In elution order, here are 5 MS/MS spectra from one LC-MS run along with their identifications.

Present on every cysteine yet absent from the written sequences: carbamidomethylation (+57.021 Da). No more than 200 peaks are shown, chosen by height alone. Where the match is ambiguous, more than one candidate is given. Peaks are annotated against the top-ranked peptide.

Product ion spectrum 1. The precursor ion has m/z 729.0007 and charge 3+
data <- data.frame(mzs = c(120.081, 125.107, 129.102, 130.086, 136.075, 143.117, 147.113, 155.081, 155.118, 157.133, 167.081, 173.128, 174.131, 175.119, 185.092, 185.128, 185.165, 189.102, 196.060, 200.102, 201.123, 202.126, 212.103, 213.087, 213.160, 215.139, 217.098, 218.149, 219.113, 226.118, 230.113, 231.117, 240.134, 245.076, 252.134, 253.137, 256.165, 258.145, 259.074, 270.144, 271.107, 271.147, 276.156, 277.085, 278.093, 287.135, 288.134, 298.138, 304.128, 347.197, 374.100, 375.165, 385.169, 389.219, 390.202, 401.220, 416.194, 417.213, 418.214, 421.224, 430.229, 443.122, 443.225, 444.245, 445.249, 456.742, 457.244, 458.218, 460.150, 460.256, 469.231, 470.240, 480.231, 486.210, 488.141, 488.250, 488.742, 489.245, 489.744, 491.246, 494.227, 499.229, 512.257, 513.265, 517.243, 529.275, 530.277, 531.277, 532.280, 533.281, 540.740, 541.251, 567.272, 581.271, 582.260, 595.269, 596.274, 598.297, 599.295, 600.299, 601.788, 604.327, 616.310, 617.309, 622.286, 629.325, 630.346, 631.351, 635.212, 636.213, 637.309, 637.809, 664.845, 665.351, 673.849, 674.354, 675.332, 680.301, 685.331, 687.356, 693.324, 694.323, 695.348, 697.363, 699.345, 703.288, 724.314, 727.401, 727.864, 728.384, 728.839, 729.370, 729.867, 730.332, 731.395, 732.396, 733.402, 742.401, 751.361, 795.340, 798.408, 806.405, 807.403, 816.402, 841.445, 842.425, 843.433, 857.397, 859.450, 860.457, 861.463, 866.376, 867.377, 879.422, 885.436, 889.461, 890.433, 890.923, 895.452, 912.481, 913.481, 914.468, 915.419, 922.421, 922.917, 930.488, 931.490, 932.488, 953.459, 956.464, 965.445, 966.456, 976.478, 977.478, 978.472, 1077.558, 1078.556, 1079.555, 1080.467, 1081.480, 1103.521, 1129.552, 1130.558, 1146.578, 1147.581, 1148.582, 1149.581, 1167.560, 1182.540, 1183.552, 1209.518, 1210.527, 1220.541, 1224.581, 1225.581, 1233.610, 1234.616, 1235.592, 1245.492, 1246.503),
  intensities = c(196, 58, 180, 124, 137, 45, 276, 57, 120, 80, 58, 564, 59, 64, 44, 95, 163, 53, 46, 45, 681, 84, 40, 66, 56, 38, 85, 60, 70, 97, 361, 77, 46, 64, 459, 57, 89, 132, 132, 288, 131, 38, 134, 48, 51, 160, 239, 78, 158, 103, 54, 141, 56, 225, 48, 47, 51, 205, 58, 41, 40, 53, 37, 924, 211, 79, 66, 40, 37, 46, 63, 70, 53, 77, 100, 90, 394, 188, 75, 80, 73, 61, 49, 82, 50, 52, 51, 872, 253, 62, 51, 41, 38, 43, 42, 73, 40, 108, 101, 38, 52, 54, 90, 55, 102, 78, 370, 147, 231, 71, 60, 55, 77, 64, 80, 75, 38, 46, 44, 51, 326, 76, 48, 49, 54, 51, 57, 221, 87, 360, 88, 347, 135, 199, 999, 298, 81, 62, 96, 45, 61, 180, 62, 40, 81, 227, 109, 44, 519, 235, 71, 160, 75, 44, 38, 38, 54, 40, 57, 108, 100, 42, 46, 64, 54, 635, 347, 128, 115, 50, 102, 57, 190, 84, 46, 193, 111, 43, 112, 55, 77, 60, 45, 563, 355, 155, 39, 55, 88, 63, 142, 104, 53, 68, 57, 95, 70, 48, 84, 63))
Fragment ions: y1-H2O = 129.102 | y1-NH3 = 130.086 | Imm-Y = 136.075 | y1 = 147.113 | y2-H2O = 258.145 | y2 = 276.156 | y3 = 390.202 | y8-CH4SO 2+ = 456.742 | y8-CH4SO 2+ iso1 = 457.244 | a4 = 458.218 | y8-NH3 2+ = 480.231 | b4 = 486.210 | y8 2+ = 488.742 | y8 2+ iso1 = 489.245 | y8 2+ iso2 = 489.744 | y4 = 491.246 | b10 2+ = 540.740 | y5 = 604.327 | y6 = 751.361 | b7 = 795.340 | b8 = 866.376 | b8 iso1 = 867.377 | y7 = 879.422 | y8-CH4SO = 912.481 | y8-CH4SO iso1 = 913.481 | b9 = 965.445 | b9 iso1 = 966.456 | y8 = 976.478 | y8 iso1 = 977.478 | y8 iso2 = 978.472 | b10 = 1080.467 | b11 = 1209.518 | b11 iso1 = 1210.527 | y10 = 1220.541
Proposed peptide: YGQHPPDAVDEPQM[Oxidation]LTNEK
How sure: probable
Mods: oxidation on M14; Chemical formula: C93H141N25O34S; Protein match: DNA (cytosine-5)-methyltransferase 1 (DNMT1, P26358); Location: 367-385

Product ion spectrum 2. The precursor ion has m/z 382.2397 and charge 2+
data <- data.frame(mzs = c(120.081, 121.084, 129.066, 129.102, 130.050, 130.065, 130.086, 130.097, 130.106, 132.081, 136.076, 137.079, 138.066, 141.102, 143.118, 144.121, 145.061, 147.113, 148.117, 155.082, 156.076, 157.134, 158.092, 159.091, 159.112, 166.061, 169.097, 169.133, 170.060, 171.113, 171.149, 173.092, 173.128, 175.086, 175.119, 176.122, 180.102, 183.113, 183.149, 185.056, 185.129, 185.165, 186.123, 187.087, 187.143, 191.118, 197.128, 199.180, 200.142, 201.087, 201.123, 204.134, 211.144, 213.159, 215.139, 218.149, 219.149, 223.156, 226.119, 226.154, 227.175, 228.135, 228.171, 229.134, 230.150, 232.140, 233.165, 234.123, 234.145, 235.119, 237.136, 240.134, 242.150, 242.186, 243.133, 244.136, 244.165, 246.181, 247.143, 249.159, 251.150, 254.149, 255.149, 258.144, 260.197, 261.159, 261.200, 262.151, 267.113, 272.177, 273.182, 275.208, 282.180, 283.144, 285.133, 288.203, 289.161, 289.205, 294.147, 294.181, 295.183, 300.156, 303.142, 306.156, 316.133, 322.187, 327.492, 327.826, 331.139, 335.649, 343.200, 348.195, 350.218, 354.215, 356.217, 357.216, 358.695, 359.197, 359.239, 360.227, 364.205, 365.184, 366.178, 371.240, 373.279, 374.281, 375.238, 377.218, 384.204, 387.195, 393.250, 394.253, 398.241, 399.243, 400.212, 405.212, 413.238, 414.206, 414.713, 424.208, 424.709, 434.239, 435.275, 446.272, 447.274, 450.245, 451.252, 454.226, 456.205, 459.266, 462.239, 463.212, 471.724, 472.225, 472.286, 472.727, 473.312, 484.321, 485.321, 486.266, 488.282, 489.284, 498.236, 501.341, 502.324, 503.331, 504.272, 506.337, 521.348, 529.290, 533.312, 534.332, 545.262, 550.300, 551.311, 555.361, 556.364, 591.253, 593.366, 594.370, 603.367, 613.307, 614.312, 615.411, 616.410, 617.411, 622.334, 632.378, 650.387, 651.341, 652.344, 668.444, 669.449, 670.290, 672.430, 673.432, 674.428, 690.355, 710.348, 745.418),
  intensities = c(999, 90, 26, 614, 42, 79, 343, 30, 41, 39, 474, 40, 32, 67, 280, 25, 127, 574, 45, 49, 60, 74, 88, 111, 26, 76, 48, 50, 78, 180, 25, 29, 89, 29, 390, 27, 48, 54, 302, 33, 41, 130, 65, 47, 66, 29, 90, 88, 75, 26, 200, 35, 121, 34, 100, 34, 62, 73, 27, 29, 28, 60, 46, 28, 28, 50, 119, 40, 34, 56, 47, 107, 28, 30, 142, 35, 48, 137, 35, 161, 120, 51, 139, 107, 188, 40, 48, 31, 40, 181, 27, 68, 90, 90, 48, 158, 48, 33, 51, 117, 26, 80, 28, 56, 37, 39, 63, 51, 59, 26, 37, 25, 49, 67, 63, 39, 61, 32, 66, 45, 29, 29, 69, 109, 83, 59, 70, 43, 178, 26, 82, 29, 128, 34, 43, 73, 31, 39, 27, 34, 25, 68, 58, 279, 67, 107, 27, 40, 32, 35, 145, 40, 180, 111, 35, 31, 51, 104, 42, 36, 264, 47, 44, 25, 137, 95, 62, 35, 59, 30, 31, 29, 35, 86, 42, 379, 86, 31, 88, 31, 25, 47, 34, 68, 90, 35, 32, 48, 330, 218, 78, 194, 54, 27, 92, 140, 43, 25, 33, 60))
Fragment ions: Imm-F = 120.081 | Imm-F iso1 = 121.084 | y1-H2O = 129.102 | y1-NH3 = 130.086 | a2 = 143.118 | a2 iso1 = 144.121 | y1 = 147.113 | y1 iso1 = 148.117 | b2 = 171.113 | y2-H2O = 228.171 | a3 = 230.150 | b3-H2O = 240.134 | y2 = 246.181 | b3 = 258.144 | int SLF = 348.195 | int LFV = 360.227 | y3-H2O = 375.238 | y3 = 393.250 | y3 iso1 = 394.253 | int GSLF = 405.212 | y4 = 506.337 | y5 = 593.366 | y5 iso1 = 594.370 | y6-H2O = 632.378 | y6 = 650.387
Proposed peptide: LGSLFVK
How sure: confident
Mods: none; Chemical formula: C37H62N8O9

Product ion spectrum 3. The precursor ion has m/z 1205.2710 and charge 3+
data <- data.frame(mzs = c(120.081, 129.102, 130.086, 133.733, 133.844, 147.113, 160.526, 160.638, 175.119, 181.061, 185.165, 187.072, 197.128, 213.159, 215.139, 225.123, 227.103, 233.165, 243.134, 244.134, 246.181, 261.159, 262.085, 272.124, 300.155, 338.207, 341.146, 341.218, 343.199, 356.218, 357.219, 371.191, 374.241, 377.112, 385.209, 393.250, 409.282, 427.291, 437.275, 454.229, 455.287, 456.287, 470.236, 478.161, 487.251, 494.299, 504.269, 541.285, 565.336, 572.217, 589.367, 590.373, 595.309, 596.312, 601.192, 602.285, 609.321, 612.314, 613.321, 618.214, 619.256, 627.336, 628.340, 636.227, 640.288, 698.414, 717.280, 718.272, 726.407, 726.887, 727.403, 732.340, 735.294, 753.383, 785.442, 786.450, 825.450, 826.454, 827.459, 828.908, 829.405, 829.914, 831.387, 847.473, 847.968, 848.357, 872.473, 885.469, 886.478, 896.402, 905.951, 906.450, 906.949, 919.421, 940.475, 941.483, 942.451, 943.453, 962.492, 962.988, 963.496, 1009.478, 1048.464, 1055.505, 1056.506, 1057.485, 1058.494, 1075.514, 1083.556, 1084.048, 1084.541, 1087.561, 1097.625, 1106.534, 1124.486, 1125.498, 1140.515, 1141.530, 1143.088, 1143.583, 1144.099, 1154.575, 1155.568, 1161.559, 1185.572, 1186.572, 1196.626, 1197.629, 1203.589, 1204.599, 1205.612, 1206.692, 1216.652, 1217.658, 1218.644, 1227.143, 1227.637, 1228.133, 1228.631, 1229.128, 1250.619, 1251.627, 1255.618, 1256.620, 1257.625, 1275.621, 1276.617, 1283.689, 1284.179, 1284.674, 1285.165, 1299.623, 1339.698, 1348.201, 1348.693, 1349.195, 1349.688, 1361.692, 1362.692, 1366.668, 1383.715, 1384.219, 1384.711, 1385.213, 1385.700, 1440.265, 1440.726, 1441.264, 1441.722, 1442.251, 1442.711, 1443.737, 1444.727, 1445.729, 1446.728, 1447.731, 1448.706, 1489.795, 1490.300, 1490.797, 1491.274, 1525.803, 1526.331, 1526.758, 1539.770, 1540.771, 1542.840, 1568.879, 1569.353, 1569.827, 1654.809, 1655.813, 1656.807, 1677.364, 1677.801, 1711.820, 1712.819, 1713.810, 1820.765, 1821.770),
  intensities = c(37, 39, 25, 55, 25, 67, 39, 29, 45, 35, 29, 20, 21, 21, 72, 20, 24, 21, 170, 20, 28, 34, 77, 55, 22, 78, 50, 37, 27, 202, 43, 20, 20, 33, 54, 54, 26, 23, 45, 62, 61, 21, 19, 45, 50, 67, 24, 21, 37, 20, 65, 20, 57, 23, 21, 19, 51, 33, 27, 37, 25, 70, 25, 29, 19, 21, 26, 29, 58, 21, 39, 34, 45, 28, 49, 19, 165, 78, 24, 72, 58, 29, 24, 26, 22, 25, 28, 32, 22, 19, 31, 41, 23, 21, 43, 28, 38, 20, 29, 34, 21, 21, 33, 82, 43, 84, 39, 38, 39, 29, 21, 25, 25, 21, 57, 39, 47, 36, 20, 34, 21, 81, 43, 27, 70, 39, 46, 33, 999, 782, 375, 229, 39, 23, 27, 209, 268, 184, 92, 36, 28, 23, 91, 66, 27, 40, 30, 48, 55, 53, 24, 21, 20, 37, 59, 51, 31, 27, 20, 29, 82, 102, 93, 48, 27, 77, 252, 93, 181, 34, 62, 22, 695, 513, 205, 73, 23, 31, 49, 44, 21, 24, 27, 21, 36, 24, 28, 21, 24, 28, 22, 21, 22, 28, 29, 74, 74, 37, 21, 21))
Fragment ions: y1-H2O = 129.102 | y1-NH3 = 130.086 | y1 = 147.113 | b2 = 262.085 | b3 = 377.112 | b4 = 478.161 | y4 = 504.269 | b6-H2O = 618.214 | b6 = 636.227 | b7-H2O = 717.280 | b7-NH3 = 718.272 | b7 = 735.294 | y7 = 785.442 | y7 iso1 = 786.450 | y8 = 872.473 | b9 = 919.421 | b10 = 1048.464 | y10 = 1087.561 | y21 2+ = 1143.088 | y21 2+ iso1 = 1143.583 | b11 = 1161.559 | y23 2+ = 1227.143 | y23 2+ iso1 = 1227.637 | y23 2+ iso2 = 1228.133 | y23 2+ iso3 = 1228.631 | y11 = 1250.619 | y11 iso1 = 1251.627 | b24-NH3 2+ = 1255.618 | y24 2+ = 1283.689 | y25-NH3 2+ = 1339.698 | y25 2+ = 1348.201 | y25 2+ iso1 = 1348.693 | y25 2+ iso2 = 1349.195 | y25 2+ iso3 = 1349.688 | y26 2+ = 1383.715 | y26 2+ iso1 = 1384.219 | y26 2+ iso2 = 1384.711 | y26 2+ iso3 = 1385.213 | y27 2+ = 1440.265 | y28 2+ = 1489.795 | y28 2+ iso1 = 1490.300 | y28 2+ iso2 = 1490.797
Proposed peptide: NM[Oxidation]DTSAVLAEIPAGPGREPVQTLYSQSPALELDK
How sure: probable
Mods: oxidation on M2; Chemical formula: C156H253N41O55S; Protein match: Nuclear receptor-binding protein (NRBP1, Q9UHY1); Location: 359-392

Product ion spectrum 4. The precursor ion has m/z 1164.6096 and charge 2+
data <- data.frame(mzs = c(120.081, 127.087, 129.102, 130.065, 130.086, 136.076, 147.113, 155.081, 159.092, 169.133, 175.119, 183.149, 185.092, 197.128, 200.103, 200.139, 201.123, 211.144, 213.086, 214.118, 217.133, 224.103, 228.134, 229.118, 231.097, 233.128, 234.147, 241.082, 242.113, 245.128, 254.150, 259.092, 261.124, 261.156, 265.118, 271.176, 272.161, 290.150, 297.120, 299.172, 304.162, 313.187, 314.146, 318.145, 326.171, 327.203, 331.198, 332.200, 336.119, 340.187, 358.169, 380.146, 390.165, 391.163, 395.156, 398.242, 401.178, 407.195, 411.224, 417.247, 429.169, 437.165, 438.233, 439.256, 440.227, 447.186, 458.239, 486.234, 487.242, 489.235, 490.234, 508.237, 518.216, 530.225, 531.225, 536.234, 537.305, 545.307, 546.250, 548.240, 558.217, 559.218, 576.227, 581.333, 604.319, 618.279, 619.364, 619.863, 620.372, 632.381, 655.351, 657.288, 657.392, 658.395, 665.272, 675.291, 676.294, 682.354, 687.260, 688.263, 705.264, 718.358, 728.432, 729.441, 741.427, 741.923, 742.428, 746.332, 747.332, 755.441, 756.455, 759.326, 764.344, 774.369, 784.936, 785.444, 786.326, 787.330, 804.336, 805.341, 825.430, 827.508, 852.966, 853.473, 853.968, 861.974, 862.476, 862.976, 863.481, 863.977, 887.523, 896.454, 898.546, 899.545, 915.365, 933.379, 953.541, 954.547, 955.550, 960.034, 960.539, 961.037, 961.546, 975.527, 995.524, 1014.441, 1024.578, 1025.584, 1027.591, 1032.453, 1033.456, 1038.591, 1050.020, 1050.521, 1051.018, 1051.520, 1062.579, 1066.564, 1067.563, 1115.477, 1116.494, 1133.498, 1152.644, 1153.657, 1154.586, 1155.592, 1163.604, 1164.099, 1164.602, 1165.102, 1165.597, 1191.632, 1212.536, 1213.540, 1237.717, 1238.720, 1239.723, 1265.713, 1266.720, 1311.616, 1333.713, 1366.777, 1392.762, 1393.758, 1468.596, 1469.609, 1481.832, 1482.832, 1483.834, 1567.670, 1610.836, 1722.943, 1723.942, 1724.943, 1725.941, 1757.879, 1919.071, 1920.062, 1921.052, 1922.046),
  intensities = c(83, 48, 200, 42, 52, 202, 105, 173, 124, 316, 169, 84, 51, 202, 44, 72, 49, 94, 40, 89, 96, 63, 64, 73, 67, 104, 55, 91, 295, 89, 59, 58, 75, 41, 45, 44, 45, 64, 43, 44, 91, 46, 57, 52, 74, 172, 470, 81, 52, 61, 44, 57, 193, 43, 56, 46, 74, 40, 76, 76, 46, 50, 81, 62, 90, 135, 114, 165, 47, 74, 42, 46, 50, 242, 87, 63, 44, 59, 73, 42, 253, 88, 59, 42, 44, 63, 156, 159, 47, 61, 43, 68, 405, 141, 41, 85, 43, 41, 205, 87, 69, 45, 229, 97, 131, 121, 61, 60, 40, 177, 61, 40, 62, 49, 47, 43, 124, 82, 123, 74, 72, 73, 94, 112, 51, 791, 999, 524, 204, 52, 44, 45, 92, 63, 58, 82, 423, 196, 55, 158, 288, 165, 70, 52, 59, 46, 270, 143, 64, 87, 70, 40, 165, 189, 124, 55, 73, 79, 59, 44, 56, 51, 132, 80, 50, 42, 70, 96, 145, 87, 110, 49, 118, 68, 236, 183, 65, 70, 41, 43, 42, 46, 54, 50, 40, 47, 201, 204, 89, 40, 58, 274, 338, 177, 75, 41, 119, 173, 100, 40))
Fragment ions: Imm-W = 159.092 | y1 = 175.119 | b3-H2O = 254.150 | b3 = 272.161 | y2 = 304.162 | y3 = 417.247 | b4-H2O = 440.227 | b4 = 458.239 | y4 = 545.307 | b6 = 718.358 | y6 = 755.441 | y8 = 953.541 | y8 iso1 = 954.547 | y8 iso2 = 955.550 | y9 = 1024.578 | y9 iso1 = 1025.584 | y10 = 1152.644 | y10 iso1 = 1153.657 | parent 2+ = 1164.602 | parent 2+ iso1 = 1165.102 | parent 2+ iso2 = 1165.597 | y11 = 1265.713 | y11 iso1 = 1266.720 | y12 = 1366.777 | y14 = 1610.836 | y15 = 1757.879
Proposed peptide: GLTWLM[Oxidation]EDTLQAPTPLQIER
How sure: probable
Mods: oxidation on M6; Chemical formula: C103H166N26O33S; Protein match: 1-phosphatidylinositol 4,5-bisphosphate phosphodiesterase gamma-1 (PLCG1, P19174); Location: 136-155

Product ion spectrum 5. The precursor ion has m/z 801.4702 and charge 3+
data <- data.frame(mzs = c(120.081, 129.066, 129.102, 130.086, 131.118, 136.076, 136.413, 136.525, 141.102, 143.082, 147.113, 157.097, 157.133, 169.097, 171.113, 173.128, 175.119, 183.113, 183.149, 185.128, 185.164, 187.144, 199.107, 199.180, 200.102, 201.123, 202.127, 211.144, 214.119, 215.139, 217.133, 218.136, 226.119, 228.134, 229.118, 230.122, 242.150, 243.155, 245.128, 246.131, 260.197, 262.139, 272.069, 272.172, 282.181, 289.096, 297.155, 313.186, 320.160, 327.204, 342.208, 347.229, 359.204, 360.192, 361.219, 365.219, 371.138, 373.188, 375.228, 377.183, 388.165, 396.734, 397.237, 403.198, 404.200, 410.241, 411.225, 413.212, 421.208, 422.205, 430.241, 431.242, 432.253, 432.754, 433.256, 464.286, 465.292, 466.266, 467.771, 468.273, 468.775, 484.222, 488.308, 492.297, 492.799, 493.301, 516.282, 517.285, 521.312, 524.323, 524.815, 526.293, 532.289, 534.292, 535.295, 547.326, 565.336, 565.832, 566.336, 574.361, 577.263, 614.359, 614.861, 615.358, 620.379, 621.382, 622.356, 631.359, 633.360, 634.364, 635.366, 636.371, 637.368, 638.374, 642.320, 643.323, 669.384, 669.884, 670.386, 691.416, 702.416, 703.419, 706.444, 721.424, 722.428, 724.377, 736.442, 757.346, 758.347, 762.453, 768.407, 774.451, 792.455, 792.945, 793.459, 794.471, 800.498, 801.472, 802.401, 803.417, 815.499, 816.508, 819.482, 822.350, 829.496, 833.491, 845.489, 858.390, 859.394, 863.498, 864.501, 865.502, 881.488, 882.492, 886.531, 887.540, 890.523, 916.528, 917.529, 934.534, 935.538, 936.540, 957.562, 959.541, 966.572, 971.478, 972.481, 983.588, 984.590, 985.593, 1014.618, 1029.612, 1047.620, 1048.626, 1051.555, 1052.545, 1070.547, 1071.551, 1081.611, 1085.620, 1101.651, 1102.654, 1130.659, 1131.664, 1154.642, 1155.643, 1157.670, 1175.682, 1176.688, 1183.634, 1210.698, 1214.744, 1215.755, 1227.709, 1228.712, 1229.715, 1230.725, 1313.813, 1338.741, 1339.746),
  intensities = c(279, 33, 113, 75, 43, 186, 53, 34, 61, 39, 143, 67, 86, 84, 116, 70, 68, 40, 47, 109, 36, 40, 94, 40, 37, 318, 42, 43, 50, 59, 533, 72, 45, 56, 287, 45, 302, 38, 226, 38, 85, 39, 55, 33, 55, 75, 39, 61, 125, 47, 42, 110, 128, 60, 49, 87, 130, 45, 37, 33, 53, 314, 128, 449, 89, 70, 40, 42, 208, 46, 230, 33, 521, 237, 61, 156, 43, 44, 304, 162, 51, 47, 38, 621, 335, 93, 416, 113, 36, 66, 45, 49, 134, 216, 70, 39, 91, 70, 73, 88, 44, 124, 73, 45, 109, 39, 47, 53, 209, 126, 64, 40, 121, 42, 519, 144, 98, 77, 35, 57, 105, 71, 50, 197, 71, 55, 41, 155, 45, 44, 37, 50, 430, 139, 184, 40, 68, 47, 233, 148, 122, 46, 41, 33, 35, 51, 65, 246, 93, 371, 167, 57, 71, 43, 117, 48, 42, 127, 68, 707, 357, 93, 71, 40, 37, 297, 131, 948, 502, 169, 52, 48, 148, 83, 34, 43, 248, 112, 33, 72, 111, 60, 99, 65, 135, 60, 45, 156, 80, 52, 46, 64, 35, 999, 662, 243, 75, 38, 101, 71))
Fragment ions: Imm-F = 120.081 | y1-H2O = 129.102 | y1-NH3 = 130.086 | int PA-CO = 141.102 | int AA = 143.082 | y1 = 147.113 | int VG = 157.097 | int AL-CO = 157.133 | int PA = 169.097 | a2 = 171.113 | int IS-CO = 173.128 | int IS-H2O = 183.113 | int AL = 185.128 | b2 = 199.107 | int IS = 201.123 | int IS iso1 = 202.127 | int AAA = 214.119 | int PF-CO = 217.133 | int PF-CO iso1 = 218.136 | int QP = 226.119 | int NI = 228.134 | int LQ = 242.150 | int LQ iso1 = 243.155 | int PF = 245.128 | int PF iso1 = 246.131 | y2 = 260.197 | int PAL = 282.181 | int ALQ = 313.186 | int GLVG = 327.204 | y3 = 347.229 | int PPGL = 365.219 | int QPF = 373.188 | int ALQP = 410.241 | int PPGLV = 464.286 | int PPGLV iso1 = 465.292 | b5 = 466.266 | y9 2+ = 492.297 | y9 2+ iso1 = 492.799 | y9 2+ iso2 = 493.301 | int PPGLVG = 521.312 | b6-H2O = 547.326 | b6 = 565.336 | y5 = 574.361 | y11 2+ = 614.359 | y11 2+ iso1 = 614.861 | y11 2+ iso2 = 615.358 | b7 = 622.356 | int PALQNI = 637.368 | int PALQNI iso1 = 638.374 | y12-H2O 2+ = 669.384 | y12-H2O 2+ iso1 = 669.884 | y12-H2O 2+ iso2 = 670.386 | y6 = 702.416 | y6 iso1 = 703.419 | b8 = 721.424 | b8 iso1 = 722.428 | b9-H2O = 774.451 | b9 = 792.455 | b9 iso1 = 793.459 | y7 = 815.499 | y7 iso1 = 816.508 | b10-H2O = 845.489 | b10 = 863.498 | b10 iso1 = 864.501 | b10 iso2 = 865.502 | y8 = 886.531 | y8 iso1 = 887.540 | b11-H2O = 916.528 | b11-H2O iso1 = 917.529 | b11 = 934.534 | b11 iso1 = 935.538 | b11 iso2 = 936.540 | y9 = 983.588 | y9 iso1 = 984.590 | y9 iso2 = 985.593 | b12-H2O = 1029.612 | b12 = 1047.620 | b12 iso1 = 1048.626 | y10 = 1130.659 | y10 iso1 = 1131.664 | b13-H2O = 1157.670 | b13 = 1175.682 | b13 iso1 = 1176.688 | y11 = 1227.709 | y11 iso1 = 1228.712 | y11 iso2 = 1229.715 | y11 iso3 = 1230.725 | y12-NH3 = 1338.741 | y12-NH3 iso1 = 1339.746
Proposed peptide: TPPGLVGVAAALQPFPALQNISLK
How sure: confident
Mods: none; Chemical formula: C112H184N28O30; Protein match: TBC1 domain family member 2A (TBC1D2, Q9BYX2); Location: 186-209

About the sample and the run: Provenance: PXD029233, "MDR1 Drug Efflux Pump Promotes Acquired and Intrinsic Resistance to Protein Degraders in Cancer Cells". The sample originates from Homo sapiens. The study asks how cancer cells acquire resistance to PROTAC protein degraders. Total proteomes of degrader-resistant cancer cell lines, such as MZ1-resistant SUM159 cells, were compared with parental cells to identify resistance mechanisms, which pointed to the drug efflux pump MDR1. Sample details: strain: SUM159; material: cancer cells; resistance: MZ1-resistant; extract: total proteome. The proteins were cleaved with trypsin. Ion dissociation was performed by HCD.